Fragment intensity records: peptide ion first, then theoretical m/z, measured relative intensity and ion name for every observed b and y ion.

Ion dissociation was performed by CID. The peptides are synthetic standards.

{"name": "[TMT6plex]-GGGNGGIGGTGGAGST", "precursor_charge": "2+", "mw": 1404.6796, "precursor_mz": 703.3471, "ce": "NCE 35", "data": [[264.119,0.02,"y3"],[287.192,0.01,"b1"],[335.156,0.02,"y4"],[344.213,0.02,"b2"],[392.178,0.04,"y5"],[401.235,0.05,"b3"],[449.199,0.11,"y6"],[515.278,0.13,"b4"],[550.247,0.07,"y7"],[572.299,0.24,"b5"],[607.268,0.16,"y8"],[629.320,0.21,"b6"],[664.290,0.51,"y9"],[742.405,1.00,"b7"],[777.374,0.05,"y10"],[799.426,0.26,"b8"],[834.395,0.04,"y11"],[856.447,0.14,"b9"],[891.417,0.08,"y12"],[957.495,0.35,"b10"],[1005.460,0.01,"y13"],[1014.517,0.15,"b11"],[1071.538,0.12,"b12"],[1142.575,0.33,"b13"],[1199.597,0.21,"b14"]]}

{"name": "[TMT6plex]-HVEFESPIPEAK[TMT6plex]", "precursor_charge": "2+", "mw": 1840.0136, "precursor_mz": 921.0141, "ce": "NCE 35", "data": [[367.229,0.18,"b1"],[376.276,0.12,"y1"],[447.313,0.25,"y2"],[466.298,0.20,"b2"],[479.745,0.01,"b6++"],[528.272,0.01,"b7++"],[576.355,0.02,"y3"],[595.340,0.30,"b3"],[623.848,0.01,"y9++"],[673.408,1.00,"y4"],[742.409,0.19,"b4"],[786.492,0.06,"y5"],[871.451,0.48,"b5"],[883.545,0.49,"y6"],[958.483,0.30,"b6"],[970.577,0.40,"y7"],[1055.536,0.05,"b7"],[1099.620,0.13,"y8"],[1168.620,0.51,"b8"],[1246.688,0.26,"y9"],[1375.731,0.21,"y10"],[1394.715,0.14,"b10"],[1465.752,0.06,"b11"],[1474.799,0.14,"y11"]]}

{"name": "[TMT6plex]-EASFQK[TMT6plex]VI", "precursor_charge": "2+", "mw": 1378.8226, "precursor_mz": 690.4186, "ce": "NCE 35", "data": [[359.213,0.18,"b1"],[430.250,0.09,"b2"],[517.282,0.08,"b3"],[575.337,0.58,"b6++"],[588.428,0.09,"y3"],[624.871,1.00,"b7++"],[664.350,0.07,"b4"],[716.487,0.07,"y4"],[792.409,0.09,"b5"],[863.555,0.09,"y5"],[950.587,0.14,"y6"],[1021.624,0.23,"y7"]]}

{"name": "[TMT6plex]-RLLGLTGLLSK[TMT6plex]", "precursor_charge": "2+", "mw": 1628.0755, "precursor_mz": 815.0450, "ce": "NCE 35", "data": [[376.276,1.00,"y1"],[386.271,0.45,"b1"],[424.276,0.02,"y6++"],[442.300,0.02,"b6++"],[463.308,0.84,"y2"],[470.811,0.17,"b7++"],[480.818,0.02,"y7++"],[499.355,0.10,"b2"],[509.329,0.03,"y8++"],[527.353,0.17,"b8++"],[576.392,0.66,"y3"],[583.895,0.19,"b9++"],[612.439,0.26,"b3"],[627.411,0.22,"b10++"],[669.461,0.21,"b4"],[689.476,0.21,"y4"],[746.497,0.83,"y5"],[782.545,0.53,"b5"],[847.545,0.84,"y6"],[883.593,0.16,"b6"],[940.614,0.17,"b7"],[960.629,0.21,"y7"],[1017.651,0.76,"y8"],[1053.698,0.40,"b8"],[1130.735,0.60,"y9"],[1166.782,0.62,"b9"],[1243.819,1.00,"y10"],[1253.814,0.52,"b10"]]}

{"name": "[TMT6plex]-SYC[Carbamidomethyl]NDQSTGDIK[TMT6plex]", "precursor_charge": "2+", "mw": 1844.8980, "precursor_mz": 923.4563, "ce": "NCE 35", "data": [[317.202,0.04,"b1"],[376.276,0.18,"y1"],[480.266,0.05,"b2"],[489.360,0.98,"y2"],[604.387,0.04,"y3"],[640.296,0.06,"b3"],[661.408,0.09,"y4"],[754.339,0.08,"b4"],[762.456,0.09,"y5"],[849.488,0.15,"y6"],[869.366,0.90,"b5"],[977.547,0.39,"y7"],[997.425,0.13,"b6"],[1084.457,0.08,"b7"],[1092.573,0.07,"y8"],[1185.504,0.07,"b8"],[1206.616,0.07,"y9"],[1242.526,0.03,"b9"],[1357.553,1.00,"b10"],[1366.647,0.09,"y10"],[1470.637,0.16,"b11"],[1529.710,0.06,"y11"]]}

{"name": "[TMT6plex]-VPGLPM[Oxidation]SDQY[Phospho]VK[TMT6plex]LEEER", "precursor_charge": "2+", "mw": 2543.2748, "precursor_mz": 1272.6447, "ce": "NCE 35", "data": [[426.291,0.01,"b2"],[433.204,0.02,"y3"],[483.313,0.04,"b3"],[562.247,0.03,"y4"],[596.397,0.19,"b4"],[675.331,0.04,"y5"],[840.485,0.02,"b6"],[926.424,0.06,"y12++"],[927.517,0.02,"b7"],[935.483,0.01,"b12++"],[974.950,0.08,"y13++"],[992.025,0.03,"b13++"],[1031.492,0.03,"y14++"],[1032.589,0.08,"y6"],[1042.544,0.22,"b8"],[1056.546,0.01,"b14++"],[1060.003,0.77,"y15++"],[1108.529,1.00,"y16++"],[1121.068,0.07,"b15++"],[1131.657,0.05,"y7"],[1170.603,0.09,"b9"],[1185.589,0.07,"b16++"],[1374.687,0.02,"y8"],[1413.632,0.01,"b10"],[1502.745,0.13,"y9"],[1512.701,0.02,"b11"],[1617.772,0.02,"y10"],[1704.804,0.04,"y11"],[1851.840,0.03,"y12"],[1869.959,0.01,"b12"],[1948.892,0.15,"y13"],[1983.043,0.02,"b13"]]}

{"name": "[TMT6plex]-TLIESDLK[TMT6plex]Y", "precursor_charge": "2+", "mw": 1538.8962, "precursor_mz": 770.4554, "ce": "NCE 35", "data": [[331.218,0.17,"b1"],[444.302,0.30,"b2"],[539.339,0.15,"y2"],[557.386,0.26,"b3"],[652.423,1.00,"y3"],[679.918,0.79,"b8++"],[686.429,0.34,"b4"],[773.461,0.03,"b5"],[854.482,0.38,"y5"],[888.488,0.95,"b6"],[983.525,0.44,"y6"],[1001.572,0.12,"b7"],[1096.609,0.30,"y7"],[1209.693,0.24,"y8"]]}

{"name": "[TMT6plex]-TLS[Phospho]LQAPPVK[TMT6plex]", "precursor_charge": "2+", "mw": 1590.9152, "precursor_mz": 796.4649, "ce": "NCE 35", "data": [[331.218,0.04,"b1"],[376.276,0.17,"y1"],[444.302,0.06,"b2"],[475.344,0.02,"y2"],[572.397,0.05,"y3"],[574.818,0.02,"y8++"],[669.450,1.00,"y4"],[724.384,0.02,"b4"],[740.487,0.27,"y5"],[852.443,0.17,"b5"],[868.545,0.07,"y6"],[923.480,0.48,"b6"],[981.629,0.14,"y7"],[1020.533,0.01,"b7"],[1117.586,0.01,"b8"],[1148.628,0.02,"y8"],[1216.654,0.06,"b9"]]}

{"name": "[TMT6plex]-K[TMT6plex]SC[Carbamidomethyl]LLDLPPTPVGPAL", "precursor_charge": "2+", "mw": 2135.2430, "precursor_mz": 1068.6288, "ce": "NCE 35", "data": [[357.213,0.03,"y4"],[553.334,0.25,"y6"],[587.428,0.03,"b1"],[654.382,0.03,"y7"],[693.415,0.10,"b8++"],[741.941,0.01,"b9++"],[751.435,0.05,"y8"],[792.465,0.14,"b10++"],[840.992,0.02,"b11++"],[848.488,1.00,"y9"],[890.526,0.24,"b12++"],[919.036,0.17,"b13++"],[947.575,0.07,"b4"],[961.572,0.19,"y10"],[967.563,0.02,"b14++"],[1003.081,0.10,"b15++"],[1175.686,0.73,"b6"],[1288.770,0.98,"b7"],[1385.823,0.07,"b8"],[1583.923,0.31,"b10"],[1780.044,0.03,"b12"],[1837.066,0.03,"b13"]]}

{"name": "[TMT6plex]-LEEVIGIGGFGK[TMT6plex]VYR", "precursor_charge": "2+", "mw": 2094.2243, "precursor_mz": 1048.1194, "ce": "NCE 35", "data": [[338.182,0.02,"y2"],[343.254,0.10,"b1"],[437.251,0.03,"y3"],[472.297,0.26,"b2"],[528.314,0.01,"y7++"],[556.824,0.02,"y8++"],[601.339,0.80,"b3"],[613.366,0.02,"y9++"],[641.877,0.04,"y10++"],[698.419,0.04,"y11++"],[700.408,0.76,"b4"],[747.953,0.09,"y12++"],[794.509,0.05,"y4"],[812.475,0.18,"y13++"],[813.492,0.55,"b5"],[829.998,0.14,"b12++"],[851.530,0.15,"y5"],[870.513,0.62,"b6"],[876.996,0.08,"y14++"],[879.532,0.09,"b13++"],[961.064,0.15,"b14++"],[983.597,0.58,"b7"],[998.598,0.18,"y6"],[1055.620,0.13,"y7"],[1097.640,0.05,"b9"],[1112.641,0.88,"y8"],[1225.725,0.23,"y9"],[1244.709,0.07,"b10"],[1282.747,1.00,"y10"],[1301.730,0.03,"b11"],[1395.831,0.52,"y11"],[1494.899,0.22,"y12"],[1623.942,0.16,"y13"],[1658.988,0.03,"b12"],[1752.985,0.16,"y14"],[1758.057,0.02,"b13"],[1921.120,0.09,"b14"]]}

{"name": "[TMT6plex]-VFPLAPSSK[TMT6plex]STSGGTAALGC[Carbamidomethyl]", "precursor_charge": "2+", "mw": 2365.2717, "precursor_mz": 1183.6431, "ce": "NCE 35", "data": [[329.239,0.01,"b1"],[420.191,0.02,"y4"],[476.307,0.42,"b2"],[573.360,0.04,"b3"],[592.276,0.01,"y6"],[649.297,0.02,"y7"],[686.444,0.22,"b4"],[713.364,0.02,"y13++"],[736.948,0.07,"b10++"],[756.880,0.04,"y14++"],[757.481,0.51,"b5"],[787.471,0.07,"b11++"],[793.351,0.07,"y9"],[805.406,0.15,"y15++"],[830.987,0.18,"b12++"],[840.925,0.07,"y16++"],[854.534,0.05,"b6"],[859.498,0.10,"b13++"],[888.009,0.13,"b14++"],[894.399,0.03,"y10"],[897.467,0.05,"y17++"],[938.533,0.15,"b15++"],[941.566,0.23,"b7"],[945.993,0.11,"y18++"],[974.051,0.36,"b16++"],[981.431,0.17,"y11"],[1009.570,1.00,"b17++"],[1019.527,0.27,"y19++"],[1028.598,0.24,"b8"],[1066.112,0.78,"b18++"],[1094.623,0.59,"b19++"],[1338.688,0.07,"y12"],[1385.856,0.05,"b9"],[1425.720,0.04,"y13"],[1472.888,0.08,"b10"],[1573.935,0.02,"b11"],[1609.805,0.56,"y15"],[1660.967,0.09,"b12"],[1680.842,0.16,"y16"],[1793.927,0.02,"y17"],[1890.979,0.21,"y18"]]}

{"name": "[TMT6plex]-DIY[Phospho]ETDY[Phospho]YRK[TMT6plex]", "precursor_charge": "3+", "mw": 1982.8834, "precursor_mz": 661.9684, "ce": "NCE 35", "data": [[266.692,0.04,"y2++"],[345.197,0.16,"b1"],[348.224,0.09,"y3++"],[376.276,0.16,"y1"],[458.281,0.09,"b2"],[469.739,1.00,"y4++"],[527.252,0.13,"y5++"],[532.377,0.01,"y2"],[577.776,0.25,"y6++"],[642.297,0.07,"y7++"],[695.440,0.01,"y3"],[701.311,0.07,"b3"],[763.812,0.07,"y8++"],[804.815,0.14,"b9++"],[820.354,0.24,"y9++"],[830.353,0.20,"b4"],[931.401,0.04,"b5"],[938.470,0.02,"y4"],[1046.428,0.32,"b6"],[1289.458,0.02,"b7"]]}